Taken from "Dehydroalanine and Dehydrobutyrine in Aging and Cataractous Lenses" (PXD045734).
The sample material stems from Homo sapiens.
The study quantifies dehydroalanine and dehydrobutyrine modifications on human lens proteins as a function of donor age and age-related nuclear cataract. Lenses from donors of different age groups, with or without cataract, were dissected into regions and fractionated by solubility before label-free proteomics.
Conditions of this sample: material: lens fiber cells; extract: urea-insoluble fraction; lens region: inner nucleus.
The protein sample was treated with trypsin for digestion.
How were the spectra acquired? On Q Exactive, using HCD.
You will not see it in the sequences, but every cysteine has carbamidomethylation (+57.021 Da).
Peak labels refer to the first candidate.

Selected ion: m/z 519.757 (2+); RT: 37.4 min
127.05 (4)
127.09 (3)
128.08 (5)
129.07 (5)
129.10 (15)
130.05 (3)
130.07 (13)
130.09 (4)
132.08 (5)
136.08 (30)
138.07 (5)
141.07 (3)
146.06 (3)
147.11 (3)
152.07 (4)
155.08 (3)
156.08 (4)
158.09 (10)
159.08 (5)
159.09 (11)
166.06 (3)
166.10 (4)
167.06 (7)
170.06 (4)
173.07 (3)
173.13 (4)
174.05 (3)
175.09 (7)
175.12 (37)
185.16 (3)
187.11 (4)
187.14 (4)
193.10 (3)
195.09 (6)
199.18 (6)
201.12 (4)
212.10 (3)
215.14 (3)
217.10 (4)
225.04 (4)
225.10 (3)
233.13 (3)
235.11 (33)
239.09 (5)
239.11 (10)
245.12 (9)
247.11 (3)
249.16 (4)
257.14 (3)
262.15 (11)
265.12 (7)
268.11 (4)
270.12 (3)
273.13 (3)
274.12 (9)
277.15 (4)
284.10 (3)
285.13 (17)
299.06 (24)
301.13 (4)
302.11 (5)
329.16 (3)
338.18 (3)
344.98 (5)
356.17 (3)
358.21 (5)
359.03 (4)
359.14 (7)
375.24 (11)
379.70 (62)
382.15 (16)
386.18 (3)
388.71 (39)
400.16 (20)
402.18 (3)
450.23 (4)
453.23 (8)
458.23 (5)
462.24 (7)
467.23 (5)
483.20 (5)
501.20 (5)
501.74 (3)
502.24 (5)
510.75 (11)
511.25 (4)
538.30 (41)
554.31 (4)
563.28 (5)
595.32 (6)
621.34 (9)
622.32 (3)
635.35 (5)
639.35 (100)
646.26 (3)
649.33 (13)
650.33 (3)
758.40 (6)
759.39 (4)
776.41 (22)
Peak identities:
175.12  y1 +R
262.15  y2 +S
375.24  y3 +L
538.30  y4 +Y
639.35  y5 +T
776.41  y6 +H
388.71  y6++
462.24  y7++ +F
400.16  b3 +DFH
158.09  y1-NH3
245.12  y2-NH3
358.21  y3-NH3
621.34  y5-H2O
622.32  y5-NH3
758.40  y6-H2O
379.70  y6-H2O++
453.23  y7-H2O++
382.15  b3-H2O
483.20  b4-H2O
646.26  b5-H2O
235.11  a2
510.75  parent-H2O++
511.25  parent-NH3++
173.13  int LS-CO
201.12  int LS
239.11  int HT
247.11  int TY-H2O
249.16  int YL-CO
257.14  int FH-CO
265.12  int TY
277.15  int YL
285.13  int FH
386.18  int FHT
402.18  int HTY
136.08  imm. Y
Rank 1: DFHTYLSR
Match confidence: 0.99
Other possibilities: none in contention
Mods: none
Molecular formula: C47H67N13O14
Theoretical neutral mass: 1037.4930 Da
Share of listed intensity explained: 64%
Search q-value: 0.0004
Taxon: Homo sapiens